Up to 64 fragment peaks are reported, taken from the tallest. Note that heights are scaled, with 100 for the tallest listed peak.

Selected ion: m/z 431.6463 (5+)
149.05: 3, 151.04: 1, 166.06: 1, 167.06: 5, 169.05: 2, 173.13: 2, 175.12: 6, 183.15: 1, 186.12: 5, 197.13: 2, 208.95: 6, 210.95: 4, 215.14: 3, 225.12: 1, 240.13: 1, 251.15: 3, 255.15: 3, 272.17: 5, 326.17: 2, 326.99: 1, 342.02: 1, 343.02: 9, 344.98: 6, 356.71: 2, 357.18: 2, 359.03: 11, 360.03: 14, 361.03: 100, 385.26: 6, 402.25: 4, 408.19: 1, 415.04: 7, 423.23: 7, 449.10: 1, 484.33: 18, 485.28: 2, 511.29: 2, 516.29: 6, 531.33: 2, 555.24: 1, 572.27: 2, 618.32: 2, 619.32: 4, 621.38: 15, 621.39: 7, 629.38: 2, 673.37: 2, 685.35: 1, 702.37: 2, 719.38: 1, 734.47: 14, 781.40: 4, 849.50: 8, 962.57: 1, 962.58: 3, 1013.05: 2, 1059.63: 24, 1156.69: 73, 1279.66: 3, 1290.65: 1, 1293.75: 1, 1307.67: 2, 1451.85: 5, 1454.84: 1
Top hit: IKEANEQGKPPLDIHVLPR
Chance of being right: 0.99
Modifications: none; Formula: C96H160N28O28; Theoretical neutral mass: 2153.1957 Da; Error: -0.3 ppm; Share of listed intensity explained: 45%; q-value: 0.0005; Taxon: Enterobacter cloacae; Neutral mass: 2153.195 Da; Order not shown by the fragments: I1-K9
Explained peaks: 1156.69 [y10] | 1059.63 [y9] | 484.33 [y4] | 621.38 [y5] | 734.47 [y6] | 849.50 [y7] | 423.23 [internal PPLD] | 385.26 [y3] | 175.12 [y1] | 186.12 [internal GK] | 272.17 [y2] | 1451.85 [y13-H2O] | 255.15 [y2-NH3] | 962.58 [y8] | 251.15 [internal IH] | 326.17 [internal PLD] | 673.37 [internal PPLDIH] | 702.37 [b13-NH3 2+]

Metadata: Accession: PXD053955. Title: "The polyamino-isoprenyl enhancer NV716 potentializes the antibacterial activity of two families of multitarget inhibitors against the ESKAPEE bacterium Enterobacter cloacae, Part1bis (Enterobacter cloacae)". The specimen is from Enterobacter cloacae. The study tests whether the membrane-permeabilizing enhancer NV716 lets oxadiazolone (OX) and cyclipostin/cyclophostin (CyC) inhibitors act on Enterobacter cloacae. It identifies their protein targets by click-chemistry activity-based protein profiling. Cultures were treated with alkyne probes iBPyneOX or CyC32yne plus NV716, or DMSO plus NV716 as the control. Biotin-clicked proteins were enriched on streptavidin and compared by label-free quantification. Experimental condition: strain: ATCC 23355; material: cell lysate; extract: streptavidin enrichment of click-labelled proteins. Protein digestion was performed with trypsin. Source instrument: Q Exactive Plus. The software merged each recognised isotope cluster into one peak at charge 1.